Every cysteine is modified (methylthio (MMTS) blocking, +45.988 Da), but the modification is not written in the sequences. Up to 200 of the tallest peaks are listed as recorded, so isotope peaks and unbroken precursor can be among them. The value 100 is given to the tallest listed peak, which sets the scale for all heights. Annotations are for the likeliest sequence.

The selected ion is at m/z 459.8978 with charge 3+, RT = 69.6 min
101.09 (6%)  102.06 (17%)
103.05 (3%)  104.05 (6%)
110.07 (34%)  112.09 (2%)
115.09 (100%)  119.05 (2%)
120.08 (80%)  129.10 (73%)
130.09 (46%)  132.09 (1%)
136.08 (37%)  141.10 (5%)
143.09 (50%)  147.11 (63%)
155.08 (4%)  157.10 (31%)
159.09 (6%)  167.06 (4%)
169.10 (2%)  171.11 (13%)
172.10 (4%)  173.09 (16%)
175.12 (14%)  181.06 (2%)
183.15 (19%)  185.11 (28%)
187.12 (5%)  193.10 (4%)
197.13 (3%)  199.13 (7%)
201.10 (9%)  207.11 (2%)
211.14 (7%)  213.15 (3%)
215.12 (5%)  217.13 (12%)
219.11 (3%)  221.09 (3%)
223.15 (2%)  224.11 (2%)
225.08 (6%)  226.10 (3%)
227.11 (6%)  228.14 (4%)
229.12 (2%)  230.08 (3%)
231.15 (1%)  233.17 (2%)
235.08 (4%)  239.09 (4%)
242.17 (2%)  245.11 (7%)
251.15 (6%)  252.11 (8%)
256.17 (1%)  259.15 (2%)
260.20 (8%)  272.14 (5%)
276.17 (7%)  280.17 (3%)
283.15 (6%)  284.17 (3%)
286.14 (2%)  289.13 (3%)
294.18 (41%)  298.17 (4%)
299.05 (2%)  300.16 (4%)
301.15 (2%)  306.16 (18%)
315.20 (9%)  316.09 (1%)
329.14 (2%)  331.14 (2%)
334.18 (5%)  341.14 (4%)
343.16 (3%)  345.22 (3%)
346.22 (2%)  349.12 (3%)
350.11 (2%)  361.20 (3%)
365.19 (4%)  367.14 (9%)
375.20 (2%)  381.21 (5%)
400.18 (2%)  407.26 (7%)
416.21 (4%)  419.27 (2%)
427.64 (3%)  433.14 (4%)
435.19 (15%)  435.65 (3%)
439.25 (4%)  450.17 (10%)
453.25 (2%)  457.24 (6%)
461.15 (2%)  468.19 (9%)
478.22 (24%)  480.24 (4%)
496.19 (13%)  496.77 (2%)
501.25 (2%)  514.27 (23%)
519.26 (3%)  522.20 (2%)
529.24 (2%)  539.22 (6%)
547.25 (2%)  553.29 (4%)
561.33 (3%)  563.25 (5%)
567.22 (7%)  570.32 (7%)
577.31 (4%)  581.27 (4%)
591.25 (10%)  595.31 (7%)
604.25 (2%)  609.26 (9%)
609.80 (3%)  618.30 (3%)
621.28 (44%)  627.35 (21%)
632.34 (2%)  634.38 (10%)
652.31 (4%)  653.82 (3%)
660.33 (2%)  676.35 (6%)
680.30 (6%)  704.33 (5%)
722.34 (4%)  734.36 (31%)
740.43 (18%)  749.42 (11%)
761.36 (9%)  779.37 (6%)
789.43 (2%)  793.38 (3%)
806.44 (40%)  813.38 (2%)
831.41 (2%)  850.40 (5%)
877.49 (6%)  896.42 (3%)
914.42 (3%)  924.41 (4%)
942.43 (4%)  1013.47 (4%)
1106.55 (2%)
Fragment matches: 147.11 is y1 +K, 294.18 is y2 +F, 457.24 is y3 +Y, 514.27 is y4 +G, 627.35 is y5 +L, 740.43 is y6 +L, 877.49 is y7 +H, 439.25 is y7^2, 618.30 is y10^2 +EDN, 653.82 is y11^2 +A, 129.10 is y1-H2O, 130.09 is y1-NH3, 276.17 is y2-H2O, 609.80 is y10-NH3^2, 115.09 is a2, 334.18 is internal LGY, 365.19 is internal NHL, 367.14 is internal DNH, 102.06 is imm. E, 110.07 is imm. H, 120.08 is imm. F, 136.08 is imm. Y
Assignment: AAEDNHLLGYFK, probability 0.99
Chemical formula: C63H92N16O19 | Monoisotopic mass: 1376.6725 Da | Share of listed intensity explained: 42% | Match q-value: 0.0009 | Measured neutral mass: 1376.672 Da | Stretches of unproven order: E3-N5

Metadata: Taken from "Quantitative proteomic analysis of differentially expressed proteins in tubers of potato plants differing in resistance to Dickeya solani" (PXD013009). This one is from Solanum tuberosum. Experimental condition: material: tuber tissue. Digestion enzyme: trypsin. Instrument: Q Exactive.